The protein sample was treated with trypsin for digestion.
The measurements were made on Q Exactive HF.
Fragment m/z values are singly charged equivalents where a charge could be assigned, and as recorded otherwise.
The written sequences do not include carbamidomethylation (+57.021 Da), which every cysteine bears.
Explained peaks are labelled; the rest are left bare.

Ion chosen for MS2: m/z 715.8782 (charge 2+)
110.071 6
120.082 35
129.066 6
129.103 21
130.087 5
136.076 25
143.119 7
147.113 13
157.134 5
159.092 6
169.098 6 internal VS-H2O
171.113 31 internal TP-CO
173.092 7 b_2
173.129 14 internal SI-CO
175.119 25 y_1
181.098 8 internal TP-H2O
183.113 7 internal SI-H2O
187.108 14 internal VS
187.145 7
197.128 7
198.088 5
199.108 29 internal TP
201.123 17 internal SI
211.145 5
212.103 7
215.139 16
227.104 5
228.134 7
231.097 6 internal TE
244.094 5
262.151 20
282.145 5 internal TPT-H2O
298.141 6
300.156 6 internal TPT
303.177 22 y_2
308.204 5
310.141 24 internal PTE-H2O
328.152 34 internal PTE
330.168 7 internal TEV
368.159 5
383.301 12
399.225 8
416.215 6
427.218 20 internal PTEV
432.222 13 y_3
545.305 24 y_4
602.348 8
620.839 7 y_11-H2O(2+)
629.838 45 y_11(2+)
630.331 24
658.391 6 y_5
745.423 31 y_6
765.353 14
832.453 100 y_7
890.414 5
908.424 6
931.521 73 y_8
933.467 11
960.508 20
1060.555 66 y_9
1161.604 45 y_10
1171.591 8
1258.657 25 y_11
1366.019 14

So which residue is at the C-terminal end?
Arginine, symbol R.

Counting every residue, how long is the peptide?
13 amino acid residues.

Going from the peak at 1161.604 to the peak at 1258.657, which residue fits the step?
Taking the difference yields 97.053, in agreement with proline (P), residue mass 97.053.

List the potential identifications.
ATPTEVSSILEQR
Conf.: 99%
Other contenders: -

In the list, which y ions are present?
y1, y2, y3, y4, y5, y6, y7, y8, y9, y10 and y11.

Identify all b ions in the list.
b2.